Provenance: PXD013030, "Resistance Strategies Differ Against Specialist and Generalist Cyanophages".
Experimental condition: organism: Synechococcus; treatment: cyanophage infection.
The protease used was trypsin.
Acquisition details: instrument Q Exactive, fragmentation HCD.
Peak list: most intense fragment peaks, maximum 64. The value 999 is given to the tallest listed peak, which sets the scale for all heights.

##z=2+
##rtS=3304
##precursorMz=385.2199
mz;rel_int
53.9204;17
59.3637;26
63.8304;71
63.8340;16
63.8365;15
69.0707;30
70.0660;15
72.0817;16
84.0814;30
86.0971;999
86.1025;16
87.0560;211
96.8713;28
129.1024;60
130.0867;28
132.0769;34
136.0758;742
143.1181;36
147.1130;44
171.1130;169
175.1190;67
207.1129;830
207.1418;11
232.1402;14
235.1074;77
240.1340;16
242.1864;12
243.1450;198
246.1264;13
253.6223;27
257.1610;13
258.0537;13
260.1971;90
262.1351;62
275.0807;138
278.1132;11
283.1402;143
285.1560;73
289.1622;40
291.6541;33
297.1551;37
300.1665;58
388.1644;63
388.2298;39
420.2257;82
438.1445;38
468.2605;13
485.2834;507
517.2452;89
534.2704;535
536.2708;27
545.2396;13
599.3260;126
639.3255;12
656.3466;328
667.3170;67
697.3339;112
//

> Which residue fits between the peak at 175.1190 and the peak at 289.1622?
The match is asparagine (N): gap 114.0432, residue mass 114.0429.

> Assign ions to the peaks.
175.12,y1
289.16,y2
388.23,y3
485.28,y4
243.15,y4^2+
599.33,y5
300.17,y5^2+
656.35,y6
171.11,b2
285.16,b3
468.26,y4-NH3
291.65,y5-NH3^2+
639.33,y6-NH3
143.12,a2
257.16,a3
70.07,Imm-P
72.08,Imm-V
86.10,Imm-L/I
87.06,Imm-N

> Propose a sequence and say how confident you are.
IGNPVNR [firm, 99%]

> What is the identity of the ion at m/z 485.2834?
m/z 485.2834 is due to y4, that is, the last 4 residues (PVNR), charge 1+.